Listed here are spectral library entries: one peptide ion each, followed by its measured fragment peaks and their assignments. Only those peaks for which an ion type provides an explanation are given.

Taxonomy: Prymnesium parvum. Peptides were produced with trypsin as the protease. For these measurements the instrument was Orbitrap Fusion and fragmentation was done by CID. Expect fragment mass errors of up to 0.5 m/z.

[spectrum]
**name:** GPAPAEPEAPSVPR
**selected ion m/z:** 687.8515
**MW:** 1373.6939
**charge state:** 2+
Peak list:
272.15:189 y2
394.25:58 b5
505.23:202 b6-H2O
506.19:92 b6-H2O M+1
523.30:525 b6
555.30:406 y5
556.25:92 y5 M+1
575.30:896 y11++
610.80:129 y12++
626.32:64 y6
678.84:589 precursor-H2O++
820.47:261 b9
852.45:999 y8
853.51:598 y8 M+1
917.49:57 b10
1103.51:238 b12
Confidence: very strong

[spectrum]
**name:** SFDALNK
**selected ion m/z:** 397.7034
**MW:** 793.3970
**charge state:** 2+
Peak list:
120.17:23 immonium F
207.12:632 a2
235.14:342 b2
261.24:34 y2
350.15:74 b3
374.28:49 y3
388.67:76 precursor-H2O++
421.20:30 b4
445.30:98 y4
534.22:23 b5
560.35:999 y5
648.30:10 b6
Confidence: very strong

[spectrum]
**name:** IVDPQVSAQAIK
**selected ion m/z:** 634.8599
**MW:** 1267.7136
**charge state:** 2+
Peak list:
185.25:130 a2
213.18:169 b2
260.11:31 y2
328.16:471 b3
331.18:58 y3
459.27:52 y4
471.22:590 y9++
528.84:629 y10++
553.33:70 b5
617.38:629 y6
625.79:102 precursor-H2O++
652.42:213 b6
653.38:35 b6 M+1
716.47:117 y7
717.46:48 y7 M+1
739.35:51 b7
844.46:25 y8
938.62:26 b9
941.60:813 y9
942.54:337 y9 M+1
1056.61:999 y10
1057.58:368 y10 M+1
1122.63:155 b11
1123.59:95 b11 M+1
1155.70:36 y11
Confidence: very strong